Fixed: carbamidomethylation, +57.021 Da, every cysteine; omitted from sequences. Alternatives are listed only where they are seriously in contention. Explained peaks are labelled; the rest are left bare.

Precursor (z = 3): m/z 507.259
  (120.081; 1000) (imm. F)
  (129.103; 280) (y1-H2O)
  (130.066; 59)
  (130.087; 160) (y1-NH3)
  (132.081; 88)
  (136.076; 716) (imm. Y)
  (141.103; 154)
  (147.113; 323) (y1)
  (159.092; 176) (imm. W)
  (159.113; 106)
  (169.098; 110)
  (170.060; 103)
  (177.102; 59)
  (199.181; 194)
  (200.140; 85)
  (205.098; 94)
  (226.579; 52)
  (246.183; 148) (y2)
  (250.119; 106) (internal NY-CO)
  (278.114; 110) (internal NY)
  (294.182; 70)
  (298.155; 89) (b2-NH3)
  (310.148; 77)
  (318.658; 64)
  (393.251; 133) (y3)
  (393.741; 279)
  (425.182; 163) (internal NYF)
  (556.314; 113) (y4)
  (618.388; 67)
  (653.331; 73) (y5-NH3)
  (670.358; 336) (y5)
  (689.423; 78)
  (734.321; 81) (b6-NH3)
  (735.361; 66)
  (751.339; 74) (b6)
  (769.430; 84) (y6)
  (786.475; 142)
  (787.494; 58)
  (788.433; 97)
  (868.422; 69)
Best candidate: WKGEYSVNYFVK
Confidence: 0.99
Mods: none
Molecular formula: C74H102N16O19
Calculated mass: 1518.7507 Da
Observed mass: 1518.755 Da

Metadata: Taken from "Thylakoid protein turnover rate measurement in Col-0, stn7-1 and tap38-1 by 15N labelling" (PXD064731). The biological source of the sample is Arabidopsis thaliana. Sample details: strain: Col-0; genotype: wild type; treatment: 15N metabolic labelling. Proteins were subjected to digestion with trypsin. Precursors were fragmented using HCD; instrument: Orbitrap Exploris 240.